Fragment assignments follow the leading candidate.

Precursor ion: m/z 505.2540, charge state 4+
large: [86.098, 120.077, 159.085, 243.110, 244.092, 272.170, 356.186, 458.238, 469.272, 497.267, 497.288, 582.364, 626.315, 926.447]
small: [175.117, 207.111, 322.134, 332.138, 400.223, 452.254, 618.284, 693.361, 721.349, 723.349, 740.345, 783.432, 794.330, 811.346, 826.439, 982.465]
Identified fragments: 356.19 -> b3; 272.17 -> y2; 243.11 -> b2; 497.29 -> y4; 120.08 -> imm F; 582.36 -> b5; 926.45 -> y7; 626.32 -> y5; 86.10 -> imm L/I; 244.09 -> NE internal; 469.27 -> b4; 400.22 -> y3; 723.35 -> y6-17; 175.12 -> y1; 452.25 -> b4-17
Matches: {"NQLLLEFSFWNEPQPR": "99%"}
Modifications: none | Elemental formula: C94H136N24O26 | Precursor mass error: -9.3 ppm | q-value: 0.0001 | Species: Homo sapiens | Stretches of unproven order: N1-Q2, E6-F9, W10-N11

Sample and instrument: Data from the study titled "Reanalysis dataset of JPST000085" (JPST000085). organism=Homo sapiens. Sample details: strain: 585A1 induced pluripotent stem cell line; material: cells. Peptides were produced with trypsin as the protease. MS/MS acquired on TripleTOF 5600.